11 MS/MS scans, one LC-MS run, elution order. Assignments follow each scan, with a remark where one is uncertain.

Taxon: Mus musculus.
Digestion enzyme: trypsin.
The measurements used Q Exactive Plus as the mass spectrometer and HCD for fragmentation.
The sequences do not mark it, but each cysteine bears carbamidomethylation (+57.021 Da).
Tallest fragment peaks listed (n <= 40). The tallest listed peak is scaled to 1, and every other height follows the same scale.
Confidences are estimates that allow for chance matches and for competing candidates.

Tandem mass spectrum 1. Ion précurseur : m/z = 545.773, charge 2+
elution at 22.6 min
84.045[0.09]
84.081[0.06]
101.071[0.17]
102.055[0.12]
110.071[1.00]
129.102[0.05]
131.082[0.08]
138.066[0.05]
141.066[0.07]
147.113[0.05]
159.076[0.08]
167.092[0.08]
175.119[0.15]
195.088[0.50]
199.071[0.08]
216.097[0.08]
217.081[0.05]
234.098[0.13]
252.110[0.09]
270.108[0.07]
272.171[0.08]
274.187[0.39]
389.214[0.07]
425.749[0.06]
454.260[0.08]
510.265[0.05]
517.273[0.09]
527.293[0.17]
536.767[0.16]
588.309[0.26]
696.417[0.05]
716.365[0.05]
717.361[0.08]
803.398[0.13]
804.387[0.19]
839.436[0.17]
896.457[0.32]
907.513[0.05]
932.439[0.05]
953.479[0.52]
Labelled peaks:
y1 +R 175.119
y2 +P 272.171
y5 +PTG 527.293
y8 +PSQ 839.436
y9 +G 896.457
y10 +G 953.479
b2 +HG 195.088
b3 +G 252.110
y5-17 510.265
b3-18 234.098
a2 167.092
precursor-18^2 536.767
internal TG-28 131.082
internal TG-18 141.066
internal TG 159.076
internal SQ 216.097
imm Q-17 84.045
imm Q 101.071
imm H 110.071
Top candidate: HGGPSQPTGPR (very strong)
Calculated monoisotopic mass: 1089.5316 Da; Matched intensity: 66%; Protein: Protein bassoon (Bsn, O88737)

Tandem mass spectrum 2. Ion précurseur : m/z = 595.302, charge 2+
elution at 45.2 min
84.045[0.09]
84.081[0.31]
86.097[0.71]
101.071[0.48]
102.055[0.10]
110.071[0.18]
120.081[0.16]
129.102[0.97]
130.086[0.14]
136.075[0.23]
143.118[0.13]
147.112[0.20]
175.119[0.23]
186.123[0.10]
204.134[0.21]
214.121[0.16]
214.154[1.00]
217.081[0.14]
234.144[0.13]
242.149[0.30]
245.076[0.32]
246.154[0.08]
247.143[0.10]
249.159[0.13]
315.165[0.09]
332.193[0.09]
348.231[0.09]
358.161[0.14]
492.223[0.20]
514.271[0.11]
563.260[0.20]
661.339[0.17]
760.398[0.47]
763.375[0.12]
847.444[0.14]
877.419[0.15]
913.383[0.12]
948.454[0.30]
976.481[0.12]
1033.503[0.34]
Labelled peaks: none
Top candidate: no confident match

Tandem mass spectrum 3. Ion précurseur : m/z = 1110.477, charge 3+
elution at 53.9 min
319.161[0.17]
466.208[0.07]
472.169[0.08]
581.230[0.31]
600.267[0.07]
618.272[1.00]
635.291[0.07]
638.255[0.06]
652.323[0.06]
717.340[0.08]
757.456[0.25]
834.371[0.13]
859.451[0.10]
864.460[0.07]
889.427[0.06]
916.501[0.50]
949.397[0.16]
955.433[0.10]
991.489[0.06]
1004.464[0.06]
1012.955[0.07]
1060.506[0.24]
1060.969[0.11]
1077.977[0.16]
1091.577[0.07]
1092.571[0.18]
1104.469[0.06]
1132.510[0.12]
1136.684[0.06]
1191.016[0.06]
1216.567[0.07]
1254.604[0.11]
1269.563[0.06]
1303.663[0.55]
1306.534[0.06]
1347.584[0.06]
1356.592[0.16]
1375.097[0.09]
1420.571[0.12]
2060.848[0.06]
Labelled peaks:
y3 +GDK 319.161
y6 +PSD 618.272
y7 +V 717.340
y9 +TA 889.427
y10 +D 1004.464
y12 +GA 1132.510
y13 +H 1269.563
y13^2 635.291
y20^2 955.433
y25^2 1191.016
y29^2 1375.097
b4 466.208
b5 +N[Deamidated] 581.230
b6 +G 638.255
b8 +PV 834.371
b9 +D 949.397
b13 1306.534
b14 +N 1420.571
b21 2060.848
b28^2 1356.592
y6-18 600.267
y22-18^2 1060.969
b28-18^2 1347.584
precursor-18^3 1104.469
internal PSDGD 472.169
Top candidate: HAEQN[Deamidated]GPVDGQGDNPGSQAAEHGADTAVPSDGDK (strong)
Calculated monoisotopic mass: 3328.4101 Da; Matched intensity: 57%; Protein: Heat shock 70 kDa protein 4 (Hspa4, Q61316)

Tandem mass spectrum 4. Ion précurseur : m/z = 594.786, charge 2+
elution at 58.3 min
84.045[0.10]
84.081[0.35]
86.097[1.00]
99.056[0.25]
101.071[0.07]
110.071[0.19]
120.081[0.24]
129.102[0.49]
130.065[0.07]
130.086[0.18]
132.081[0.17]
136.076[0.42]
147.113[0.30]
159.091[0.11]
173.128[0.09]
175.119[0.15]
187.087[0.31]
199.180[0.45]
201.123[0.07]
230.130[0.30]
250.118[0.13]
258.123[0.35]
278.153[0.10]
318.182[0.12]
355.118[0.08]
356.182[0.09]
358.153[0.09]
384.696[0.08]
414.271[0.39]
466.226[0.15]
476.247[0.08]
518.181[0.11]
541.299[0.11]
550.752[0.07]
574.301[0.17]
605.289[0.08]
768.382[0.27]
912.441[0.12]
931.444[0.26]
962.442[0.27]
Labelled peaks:
y1 +K 147.113
y4 +PGL 414.271
y5 +C 574.301
y6^2 +H 356.182
y7 +G 768.382
y7^2 384.696
y8 +Y 931.444
y8^2 466.226
b2 +AW 258.123
y1-18 129.102
y1-17 130.086
y9-17^2 550.752
a2 230.130
internal GHC 355.118
internal YGH 358.153
internal YGHC 518.181
imm K-17 84.081
imm L/I 86.097
imm H 110.071
imm Y 136.076
imm W 159.091
Top candidate: AWYGHCPGLK (very strong)
Calculated monoisotopic mass: 1187.5546 Da; Matched intensity: 65%; Protein: Pyruvate dehydrogenase E1 component subunit beta, mitochondrial (Pdhb, Q9D051)

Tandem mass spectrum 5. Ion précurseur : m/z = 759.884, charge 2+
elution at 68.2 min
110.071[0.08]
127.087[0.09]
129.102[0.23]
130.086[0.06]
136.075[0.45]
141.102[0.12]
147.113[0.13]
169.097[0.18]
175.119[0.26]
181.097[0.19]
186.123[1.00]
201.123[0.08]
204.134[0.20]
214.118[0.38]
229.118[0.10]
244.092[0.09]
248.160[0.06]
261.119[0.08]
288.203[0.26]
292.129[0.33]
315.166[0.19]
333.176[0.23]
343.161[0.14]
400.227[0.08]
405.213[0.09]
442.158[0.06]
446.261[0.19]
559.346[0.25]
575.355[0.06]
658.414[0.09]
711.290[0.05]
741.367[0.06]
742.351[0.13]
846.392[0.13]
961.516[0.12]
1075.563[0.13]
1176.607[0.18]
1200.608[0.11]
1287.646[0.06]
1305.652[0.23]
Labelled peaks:
y1 +K 147.113
y2 +G 204.134
y3 +E 333.176
y4 +I 446.261
y5 +L 559.346
y6 +V 658.414
y9 +N[Deamidated]ST 961.516
y10 +N 1075.563
y11 +T 1176.607
y12 +E 1305.652
b2 +NV 214.118
b3 +E 343.161
y1-18 129.102
y1-17 130.086
y12-18 1287.646
a2 186.123
a3 315.166
internal TV 201.123
internal VE 229.118
Top candidate: NVETNN[Deamidated]STVLIEGK (strong)
Calculated monoisotopic mass: 1517.7573 Da; Matched intensity: 57%; Protein: A-type potassium channel modulatory protein DPP6 (Dpp6, Q9Z218)

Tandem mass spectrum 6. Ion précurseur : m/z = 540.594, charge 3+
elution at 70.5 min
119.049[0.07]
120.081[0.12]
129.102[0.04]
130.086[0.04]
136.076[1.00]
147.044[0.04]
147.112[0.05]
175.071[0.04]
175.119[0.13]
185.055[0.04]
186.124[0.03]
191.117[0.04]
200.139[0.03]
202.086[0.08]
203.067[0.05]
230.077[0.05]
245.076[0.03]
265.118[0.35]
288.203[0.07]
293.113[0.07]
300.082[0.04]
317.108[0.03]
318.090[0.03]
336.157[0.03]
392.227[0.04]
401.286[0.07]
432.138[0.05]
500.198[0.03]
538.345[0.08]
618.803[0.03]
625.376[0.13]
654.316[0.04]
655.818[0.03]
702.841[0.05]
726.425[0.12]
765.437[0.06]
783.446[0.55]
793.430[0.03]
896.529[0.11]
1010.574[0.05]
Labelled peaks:
y1 +R 175.119
y2 +L 288.203
y3 +L 401.286
y4 +H 538.345
y5 +S 625.376
y6 +T 726.425
y7 +G 783.446
y7^2 392.227
y8 +L 896.529
y9 +N 1010.574
b2 +YE 293.113
y7-18 765.437
y12-17^2 655.818
a2 265.118
internal DS-28 175.071
internal DS-18 185.055
internal DS 203.067
internal N[Deamidated]N 230.077
internal ED 245.076
internal DSN[Deamidated]-18 300.082
internal SN[Deamidated]N 317.108
internal DSN[Deamidated] 318.090
internal DSN[Deamidated]N 432.138
imm Y 136.076
Top candidate: YEDSN[Deamidated]NLGTSHLLR (strong); else YEDSNN[Deamidated]LGTSHLLR (very weak)
Calculated monoisotopic mass: 1618.7587 Da; Matched intensity: 81%; Protein: Cytochrome b-c1 complex subunit 2, mitochondrial (Uqcrc2, Q9DB77)

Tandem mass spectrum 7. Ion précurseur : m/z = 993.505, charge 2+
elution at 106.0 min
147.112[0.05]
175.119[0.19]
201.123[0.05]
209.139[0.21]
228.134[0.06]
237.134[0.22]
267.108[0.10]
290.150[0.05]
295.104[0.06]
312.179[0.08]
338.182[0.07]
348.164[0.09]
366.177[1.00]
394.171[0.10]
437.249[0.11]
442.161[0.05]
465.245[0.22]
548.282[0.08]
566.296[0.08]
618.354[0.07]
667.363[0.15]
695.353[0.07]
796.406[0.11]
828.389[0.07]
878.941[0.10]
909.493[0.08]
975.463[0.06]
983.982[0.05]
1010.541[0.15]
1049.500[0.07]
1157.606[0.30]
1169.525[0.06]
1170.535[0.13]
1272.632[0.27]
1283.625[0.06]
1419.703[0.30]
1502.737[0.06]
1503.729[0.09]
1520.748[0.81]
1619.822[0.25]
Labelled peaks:
y1 +R 175.119
y2 +H 312.179
y5 +NQI 667.363
y6 +E 796.406
y7 +L 909.493
y8 +T 1010.541
y9 +F 1157.606
y10 +N[Deamidated] 1272.632
y11 +F 1419.703
y12 +T 1520.748
y13 +V 1619.822
y14^2 +H 878.941
b3 +VEH 366.177
b4 +V 465.245
b5 +T 566.296
b7 +FN[Deamidated] 828.389
b8 +F 975.463
y12-18 1502.737
y12-17 1503.729
b3-18 348.164
b5-18 548.282
b6-18 695.353
a2 201.123
a3 338.182
a4 437.249
internal HV-28 209.139
internal HV 237.134
internal EH 267.108
Top candidate: VEHVTFN[Deamidated]FTLENQIHR isolated at M+1 (strong)
Calculated monoisotopic mass: 1983.9803 Da; Matched intensity: 87%; Protein: Synaptic vesicle glycoprotein 2A (Sv2a, Q9JIS5)

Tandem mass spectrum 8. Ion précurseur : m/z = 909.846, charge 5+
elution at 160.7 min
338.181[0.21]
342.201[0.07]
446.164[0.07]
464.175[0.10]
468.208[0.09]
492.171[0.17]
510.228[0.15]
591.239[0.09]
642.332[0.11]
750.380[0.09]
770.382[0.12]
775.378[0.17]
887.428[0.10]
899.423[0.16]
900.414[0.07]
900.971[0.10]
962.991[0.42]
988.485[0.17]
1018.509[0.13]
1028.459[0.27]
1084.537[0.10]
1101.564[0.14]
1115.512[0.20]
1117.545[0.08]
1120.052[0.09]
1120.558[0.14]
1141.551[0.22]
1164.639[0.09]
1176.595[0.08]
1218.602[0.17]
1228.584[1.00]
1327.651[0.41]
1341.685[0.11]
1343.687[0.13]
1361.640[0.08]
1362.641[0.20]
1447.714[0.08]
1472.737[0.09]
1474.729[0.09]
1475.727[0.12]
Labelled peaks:
y6 750.380
y7 +H 887.428
y8 +T 988.485
y9 +L 1101.564
y11 +EI 1343.687
y12 +E 1472.737
y16^2 962.991
y16^3 642.332
y18^2 +DQ 1084.537
y19^2 +A 1120.052
y20^2 +L 1176.595
b6 775.378
b9 +PNE 1115.512
b10 +L 1228.584
b11 +L 1341.685
y17-17^2 1018.509
y19^2 isotope 1120.558
Top candidate: VIDFHYPNELLQEYNWELADQPQNLEEILTHCQTTLK isolated at M+3 (moderate); else VIDFHYPNELLQEYN[Deamidated]WELADQPQNLEEILTHCQTTLK isolated at M+2 (very weak)
Protein: Glutamate decarboxylase 2 (Gad2, P48320)

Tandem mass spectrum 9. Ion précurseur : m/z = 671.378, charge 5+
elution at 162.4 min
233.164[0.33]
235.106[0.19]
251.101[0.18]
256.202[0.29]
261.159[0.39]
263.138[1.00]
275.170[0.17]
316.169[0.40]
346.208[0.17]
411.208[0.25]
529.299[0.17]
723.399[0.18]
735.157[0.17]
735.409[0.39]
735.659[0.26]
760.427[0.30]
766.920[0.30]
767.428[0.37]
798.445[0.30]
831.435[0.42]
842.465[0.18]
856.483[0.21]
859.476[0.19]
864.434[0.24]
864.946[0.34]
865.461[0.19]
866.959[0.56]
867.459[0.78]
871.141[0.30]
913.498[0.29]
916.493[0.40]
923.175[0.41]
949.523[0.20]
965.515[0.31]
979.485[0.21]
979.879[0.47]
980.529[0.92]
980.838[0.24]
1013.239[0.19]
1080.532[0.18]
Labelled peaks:
y3 +GAK 275.170
y4 +A 346.208
y15^2 766.920
y16^2 +E 831.435
y17^2 +A 866.959
y18^2 +V 916.493
y19^2 +Q 980.529
y22^3 +VLK 767.428
y25^3 +SHS 871.141
y27^3 +GV 923.175
y29^3 +GL 979.879
b3 +MAL 316.169
b10 965.515
y17^2 isotope 867.459
Top candidate: MALVGLGVSHSVLKQVAEQFLNMRGGLGLAGAK isolated at M+1 (strong)
Calculated monoisotopic mass: 3350.8319 Da; Matched intensity: 46%; Protein: Cytochrome b-c1 complex subunit 2, mitochondrial (Uqcrc2, Q9DB77)

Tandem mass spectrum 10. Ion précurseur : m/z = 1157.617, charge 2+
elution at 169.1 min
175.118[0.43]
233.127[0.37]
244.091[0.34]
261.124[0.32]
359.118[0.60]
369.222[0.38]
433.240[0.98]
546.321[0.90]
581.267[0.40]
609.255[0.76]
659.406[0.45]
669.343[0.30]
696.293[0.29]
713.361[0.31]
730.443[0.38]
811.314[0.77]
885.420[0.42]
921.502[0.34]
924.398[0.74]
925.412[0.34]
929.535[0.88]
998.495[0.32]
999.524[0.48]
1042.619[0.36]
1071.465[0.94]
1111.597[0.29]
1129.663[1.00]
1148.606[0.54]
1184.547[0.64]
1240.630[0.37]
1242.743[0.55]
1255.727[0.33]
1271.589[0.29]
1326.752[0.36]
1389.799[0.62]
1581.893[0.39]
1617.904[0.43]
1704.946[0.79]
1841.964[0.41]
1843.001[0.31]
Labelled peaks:
y5 433.240
y6 +L 546.321
y7 +I 659.406
y8 +A 730.443
y10 +AQ 929.535
y11 +I 1042.619
y12 +S 1129.663
y13 +I 1242.743
y14 +F 1389.799
y16 +DL 1617.904
y17 +S 1704.946
y18^2 +H 921.502
b3 +DGA 244.091
b4 +D 359.118
b6 +IH 609.255
b7 +S 696.293
b8 +D 811.314
b9 +L 924.398
b10 +F 1071.465
b11 +I 1184.547
b12 +S 1271.589
a6 581.267
Top candidate: DGADIHSDLFISIAQAILGGTAK isolated at M+1 (very strong)
Calculated monoisotopic mass: 2312.2012 Da; Matched intensity: 67%; Protein: DnaJ homolog subfamily A member 3, mitochondrial (Dnaja3, Q99M87)

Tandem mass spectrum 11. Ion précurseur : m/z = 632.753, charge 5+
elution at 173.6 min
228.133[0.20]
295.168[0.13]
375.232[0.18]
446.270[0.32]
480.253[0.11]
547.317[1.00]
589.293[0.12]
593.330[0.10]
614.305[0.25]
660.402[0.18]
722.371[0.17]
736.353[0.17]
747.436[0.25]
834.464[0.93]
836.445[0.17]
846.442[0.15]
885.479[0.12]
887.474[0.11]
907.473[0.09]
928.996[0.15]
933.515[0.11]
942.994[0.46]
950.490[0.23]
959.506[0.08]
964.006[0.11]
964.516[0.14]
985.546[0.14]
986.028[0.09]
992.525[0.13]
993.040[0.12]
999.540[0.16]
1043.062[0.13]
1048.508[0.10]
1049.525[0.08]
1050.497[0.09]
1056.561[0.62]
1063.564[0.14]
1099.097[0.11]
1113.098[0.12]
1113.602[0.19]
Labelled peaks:
y3 +SLR 375.232
y4 +A 446.270
y5 +T 547.317
y6 +I 660.402
y7 +S 747.436
y8 +S 834.464
b2 +NL 228.133
b15^2 907.473
b16^2 +I 964.006
b17^2 +G 992.525
b18^2 +Q 1056.561
b19^2 +I 1113.098
b16^2 isotope 964.516
b19^2 isotope 1113.602
Top candidate: NLDIERPTYTNLNRLIGQIVSSITASLR isolated at M+2 (strong)
Calculated monoisotopic mass: 3156.7255 Da; Matched intensity: 54%